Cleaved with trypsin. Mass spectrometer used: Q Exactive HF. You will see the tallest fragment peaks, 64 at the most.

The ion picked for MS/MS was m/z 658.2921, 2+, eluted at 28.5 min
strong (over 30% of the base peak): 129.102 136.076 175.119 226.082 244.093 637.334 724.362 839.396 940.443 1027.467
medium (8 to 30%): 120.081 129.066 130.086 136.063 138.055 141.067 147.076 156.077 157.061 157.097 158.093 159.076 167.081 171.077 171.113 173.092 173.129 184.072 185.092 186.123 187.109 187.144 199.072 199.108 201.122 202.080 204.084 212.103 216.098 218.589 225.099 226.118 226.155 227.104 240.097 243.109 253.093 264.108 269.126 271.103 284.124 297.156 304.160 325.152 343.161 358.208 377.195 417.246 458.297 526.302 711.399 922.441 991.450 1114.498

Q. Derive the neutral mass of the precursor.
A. From (m/z − 1.00728) × 2 we get 1314.570 Da.

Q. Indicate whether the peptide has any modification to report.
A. None.

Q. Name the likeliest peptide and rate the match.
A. GGSSSTDSGYLER
ID confidence: 99%
Close rivals: -

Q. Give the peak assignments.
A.
175.119,y(1)
304.160,y(2)
417.246,y(3)
637.334,y(5)
724.362,y(6)
839.396,y(7)
940.443,y(8)
1027.467,y(9)
1114.498,y(10)
202.080,b(3)
158.093,y(1)-NH3
184.072,b(3)-H2O
271.103,b(4)-H2O
136.076,immonium Y

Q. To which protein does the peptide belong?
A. Uncharacterized MscS family protein C2C4.17c (ALT_4081, A0AAN4PM25, Aspergillus lentulus), residues 773 to 785 (not unique: other genes encoding it, 4).

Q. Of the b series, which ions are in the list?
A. b3.

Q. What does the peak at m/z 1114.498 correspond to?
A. m/z 1114.498 is labelled y(10), which refers to the last 10 residues (SSTDSGYLER), charge 1+.

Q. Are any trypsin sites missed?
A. Count: 0.